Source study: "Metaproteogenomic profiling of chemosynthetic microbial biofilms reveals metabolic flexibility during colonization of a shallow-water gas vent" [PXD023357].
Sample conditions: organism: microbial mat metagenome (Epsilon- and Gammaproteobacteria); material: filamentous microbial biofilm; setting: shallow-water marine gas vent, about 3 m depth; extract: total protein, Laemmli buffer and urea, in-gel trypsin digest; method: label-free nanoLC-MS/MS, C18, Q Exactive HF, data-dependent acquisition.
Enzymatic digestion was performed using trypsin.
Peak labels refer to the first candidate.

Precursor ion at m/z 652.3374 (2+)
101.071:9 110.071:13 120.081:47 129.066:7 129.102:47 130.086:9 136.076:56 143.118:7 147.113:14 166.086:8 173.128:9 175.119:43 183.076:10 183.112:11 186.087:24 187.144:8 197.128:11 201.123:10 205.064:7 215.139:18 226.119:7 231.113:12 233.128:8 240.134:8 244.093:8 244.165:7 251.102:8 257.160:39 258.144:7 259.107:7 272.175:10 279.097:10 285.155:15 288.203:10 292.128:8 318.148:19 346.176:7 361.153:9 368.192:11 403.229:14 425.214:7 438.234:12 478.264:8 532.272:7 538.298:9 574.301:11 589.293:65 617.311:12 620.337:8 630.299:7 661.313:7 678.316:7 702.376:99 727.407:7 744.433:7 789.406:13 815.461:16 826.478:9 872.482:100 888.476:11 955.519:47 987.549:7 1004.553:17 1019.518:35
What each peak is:
175.119,y1
403.229,y3
532.272,y4
589.293,y5
702.376,y6
815.461,y7
872.482,y8
1019.518,y9
129.066,b2
186.087,b3
285.155,b4
955.519,y9-CH4SO
368.192,b5-CH4SO
425.214,b6-CH4SO
538.298,b7-CH4SO
101.071,a2
257.160,a4
620.337,precursor-CH4SO++
318.148,internal M[+15.9949]GI
361.153,internal GGVM[+15.9949]
Call: AGGVM[+15.9949]GILGELDR
Match probability: 99%
Mods: oxidation on M5; Calculated monoisotopic mass: 1302.6602 Da; Observed mass: 1302.660 Da; Residues whose order the peaks leave open: A1-G2, L11-D12